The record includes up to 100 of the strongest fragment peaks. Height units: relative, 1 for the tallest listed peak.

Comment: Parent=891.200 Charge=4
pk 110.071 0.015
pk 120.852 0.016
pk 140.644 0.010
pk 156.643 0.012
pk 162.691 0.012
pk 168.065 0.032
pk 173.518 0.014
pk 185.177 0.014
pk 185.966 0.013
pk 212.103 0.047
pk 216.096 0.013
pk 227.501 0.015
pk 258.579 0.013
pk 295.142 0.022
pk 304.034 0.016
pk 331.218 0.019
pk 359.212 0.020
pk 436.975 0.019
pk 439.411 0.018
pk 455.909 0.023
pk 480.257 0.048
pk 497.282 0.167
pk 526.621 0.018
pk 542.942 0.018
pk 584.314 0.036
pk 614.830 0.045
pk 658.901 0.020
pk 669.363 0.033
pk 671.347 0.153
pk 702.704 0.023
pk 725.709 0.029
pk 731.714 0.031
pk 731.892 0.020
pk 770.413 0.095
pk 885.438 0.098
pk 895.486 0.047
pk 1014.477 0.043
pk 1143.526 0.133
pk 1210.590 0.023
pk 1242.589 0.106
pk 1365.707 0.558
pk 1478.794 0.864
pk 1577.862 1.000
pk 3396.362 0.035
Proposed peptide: [TMT6plex]-EPGRPTPTYHLVPNTSQSQVEEDVSSPPQR
Assignment confidence: 90%
Formula: C150[13C]4H242N43[15N]O53
Matched intensity: 87%
Bond coverage: 13 of 29
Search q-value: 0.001
Protein's organism: Homo sapiens
Stretches of unproven order: P2-Y9, P13-Q19, P27-R30
Labelled peaks: 1577.862 [b12], 1478.794 [b11], 1365.707 [b10], 497.282 [y4], 671.347 [y6], 1143.526 [y10], 1242.589 [y11], 885.438 [y8], 770.413 [y7], 480.257 [y4-NH3], 212.103 [internal-PN], 614.830 [b9^2], 1014.477 [y9], 584.314 [y5], 455.909 [b10^3], 359.212 [b1], 331.218 [a1], 526.621 [b12^3], 110.071 [imm H], 216.096 [internal-NT]

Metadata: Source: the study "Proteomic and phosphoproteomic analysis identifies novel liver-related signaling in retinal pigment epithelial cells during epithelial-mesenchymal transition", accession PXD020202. Origin (species): Homo sapiens. Sample conditions: strain: hiPSC-derived retinal pigment epithelium (from IMR-90 fibroblast iPSCs); material: cells. Protease used: trypsin. Measured on Q Exactive. The peak lists were processed by MaxQuant, which moves fragments of known charge to their 1+ m/z.